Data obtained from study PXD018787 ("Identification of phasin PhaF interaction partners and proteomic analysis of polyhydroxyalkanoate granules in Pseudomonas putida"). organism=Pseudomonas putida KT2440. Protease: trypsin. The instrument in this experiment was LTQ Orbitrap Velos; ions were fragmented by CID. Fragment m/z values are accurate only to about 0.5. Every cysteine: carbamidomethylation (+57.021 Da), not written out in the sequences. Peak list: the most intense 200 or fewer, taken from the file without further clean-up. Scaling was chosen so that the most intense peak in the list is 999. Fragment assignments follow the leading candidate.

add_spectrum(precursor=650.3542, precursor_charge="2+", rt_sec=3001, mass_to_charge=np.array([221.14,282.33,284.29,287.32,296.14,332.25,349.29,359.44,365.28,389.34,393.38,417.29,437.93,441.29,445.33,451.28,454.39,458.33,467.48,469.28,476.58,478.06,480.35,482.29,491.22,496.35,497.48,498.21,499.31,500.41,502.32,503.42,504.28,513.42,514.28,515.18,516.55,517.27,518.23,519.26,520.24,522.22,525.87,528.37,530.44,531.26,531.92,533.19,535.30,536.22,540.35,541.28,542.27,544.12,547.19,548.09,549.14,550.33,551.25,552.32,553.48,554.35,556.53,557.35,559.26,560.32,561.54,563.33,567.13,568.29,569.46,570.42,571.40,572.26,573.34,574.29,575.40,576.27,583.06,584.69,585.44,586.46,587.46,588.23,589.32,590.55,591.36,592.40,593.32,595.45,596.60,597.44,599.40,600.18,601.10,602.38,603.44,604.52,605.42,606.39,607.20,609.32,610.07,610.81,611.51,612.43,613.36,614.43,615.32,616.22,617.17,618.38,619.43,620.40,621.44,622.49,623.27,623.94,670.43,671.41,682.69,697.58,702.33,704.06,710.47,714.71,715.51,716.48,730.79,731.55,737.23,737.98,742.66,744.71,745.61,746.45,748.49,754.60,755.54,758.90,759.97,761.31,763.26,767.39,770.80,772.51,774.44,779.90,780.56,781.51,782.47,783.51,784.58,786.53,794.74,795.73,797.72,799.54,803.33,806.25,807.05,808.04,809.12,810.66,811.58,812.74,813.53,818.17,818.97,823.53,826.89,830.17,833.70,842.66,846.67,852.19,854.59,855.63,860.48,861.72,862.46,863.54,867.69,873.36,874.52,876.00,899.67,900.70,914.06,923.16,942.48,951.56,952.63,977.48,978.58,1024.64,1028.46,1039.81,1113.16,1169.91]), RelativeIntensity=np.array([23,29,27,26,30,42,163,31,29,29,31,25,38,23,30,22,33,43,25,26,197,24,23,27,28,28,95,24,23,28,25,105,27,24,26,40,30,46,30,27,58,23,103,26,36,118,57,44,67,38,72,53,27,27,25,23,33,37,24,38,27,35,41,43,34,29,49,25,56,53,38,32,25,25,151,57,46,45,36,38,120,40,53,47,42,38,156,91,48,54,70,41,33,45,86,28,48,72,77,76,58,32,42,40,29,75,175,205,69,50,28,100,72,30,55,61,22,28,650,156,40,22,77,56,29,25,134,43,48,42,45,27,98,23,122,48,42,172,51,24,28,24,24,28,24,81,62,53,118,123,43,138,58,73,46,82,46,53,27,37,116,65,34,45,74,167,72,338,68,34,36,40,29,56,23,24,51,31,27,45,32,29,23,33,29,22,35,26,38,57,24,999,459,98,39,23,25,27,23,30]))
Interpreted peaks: 458.33 [y4], 573.34 [y5], 670.43 [y6], 783.51 [y7], 951.56 [y9], 476.58 [y9²⁺], 221.14 [b2], 349.29 [b3], 517.27 [b5], 613.36 [b6-NH3], 574.29 [y5 isotope], 671.41 [y6 isotope], 784.58 [y7 isotope], 952.63 [y9 isotope]
Putative IDs:
1. YGQPALPDVLAR 0.99
Elemental formula: C59H94N16O17
Calculated monoisotopic mass: 1298.6983 Da
Mass error: -3.4 ppm
Explained intensity: 27%
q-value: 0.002
Species: Pseudomonas putida
Precursor neutral mass: 1298.694 Da
Residues the ladder does not order: Y1-G2, P4-A5, V9-R12